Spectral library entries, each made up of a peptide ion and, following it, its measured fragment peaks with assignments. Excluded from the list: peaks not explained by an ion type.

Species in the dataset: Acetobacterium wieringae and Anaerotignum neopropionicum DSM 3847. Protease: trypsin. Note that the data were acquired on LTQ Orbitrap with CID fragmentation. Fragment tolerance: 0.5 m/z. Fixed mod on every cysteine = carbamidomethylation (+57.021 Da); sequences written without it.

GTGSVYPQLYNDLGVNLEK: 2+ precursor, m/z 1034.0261
384.38|2 (b(5)-H2O);
503.41|7 (y(4));
547.20|13 (b(6)-H2O);
548.34|2 (b(6)-H2O isotope);
565.22|2 (b(6));
659.39|8 (y(6));
752.16|9 (y(13)²⁺);
772.41|10 (y(7) or b(8)-H2O);
833.55|26 (y(14)²⁺);
885.64|4 (b(9)-H2O);
887.56|4 (y(8));
903.36|3 (b(9));
954.87|3 (y(17)²⁺);
1001.50|13 (y(9));
1002.66|3 (y(9) isotope);
1048.52|2 (b(10)-H2O);
1164.64|9 (y(10));
1165.60|4 (y(10) isotope);
1277.79|8 (y(11));
1295.47|7 (b(12));
1296.50|1 (b(12) isotope);
1408.53|2 (b(13));
1485.72|5 (y(13)-NH3);
1486.66|2 (y(13)-NH3 isotope);
1502.79|100 (y(13));
1503.73|29 (y(13) isotope);
1546.63|4 (b(15)-H2O);
1547.48|3 (b(15)-H2O isotope);
1564.66|7 (b(15));
1665.72|20 (y(14));
1666.75|10 (y(14) isotope);
1678.78|2 (b(16));
1920.78|2 (b(18));
1921.74|1 (b(18) isotope)
Match confidence: 0.99

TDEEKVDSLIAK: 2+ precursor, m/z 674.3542
217.06|9 (b(2));
218.12|20 (y(2));
331.34|12 (y(3));
346.06|10 (b(3));
437.40|7 (y(8)²⁺);
444.43|5 (y(4));
457.25|7 (b(4)-H2O);
475.33|27 (b(4));
492.83|18 (y(9)-H2O²⁺);
501.74|7 (y(9)²⁺);
531.34|60 (y(5));
532.36|7 (y(5) isotope);
566.39|42 (y(10)²⁺);
603.19|12 (b(5));
623.90|22 (y(11)²⁺);
646.40|80 (y(6));
647.46|9 (y(6) isotope);
665.34|59 (precursor-H2O²⁺);
684.32|9 (b(6)-H2O);
702.32|31 (b(6));
703.50|6 (b(6) isotope);
745.40|100 (y(7));
746.51|17 (y(7) isotope);
817.44|70 (b(7));
818.49|7 (b(7) isotope);
855.62|6 (y(8)-H2O);
873.46|79 (y(8));
874.53|15 (y(8) isotope);
886.40|10 (b(8)-H2O);
1002.62|46 (y(9));
1003.63|12 (y(9) isotope);
1017.36|34 (b(9));
1112.38|10 (b(10)-H2O);
1130.42|44 (b(10));
1131.40|17 (b(10) isotope);
1183.62|7 (b(11)-H2O);
1201.46|28 (b(11));
1202.63|10 (b(11) isotope)
Match confidence: 0.99

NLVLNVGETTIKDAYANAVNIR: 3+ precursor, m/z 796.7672
327.16|11 (b(3));
402.45|7 (y(3));
501.34|16 (y(4));
572.40|3 (y(5));
618.02|3 (y(11)²⁺);
636.35|3 (b(6)-NH3);
653.38|7 (b(6));
686.48|15 (y(6));
699.43|3 (b(13)²⁺);
734.99|10 (b(14)²⁺);
757.58|20 (y(7));
758.55|3 (y(7) isotope);
816.45|7 (b(15)²⁺);
851.95|11 (b(16)²⁺);
868.63|25 (y(16)²⁺);
918.06|7 (y(17)²⁺);
920.54|13 (y(8));
921.54|4 (y(8) isotope);
944.78|26 (b(18)²⁺);
975.28|31 (y(18)²⁺);
993.90|19 (b(19)²⁺);
1022.98|9 (y(19)-H2O²⁺ or y(19)-NH3²⁺);
1031.76|100 (y(19)²⁺);
1051.08|17 (b(20)²⁺);
1072.52|10 (y(20)-H2O²⁺ or y(20)-NH3²⁺);
1081.22|97 (y(20)²⁺);
1106.46|2 (y(10));
1107.72|20 (b(21)²⁺);
1468.75|2 (b(14))
Match confidence: 0.99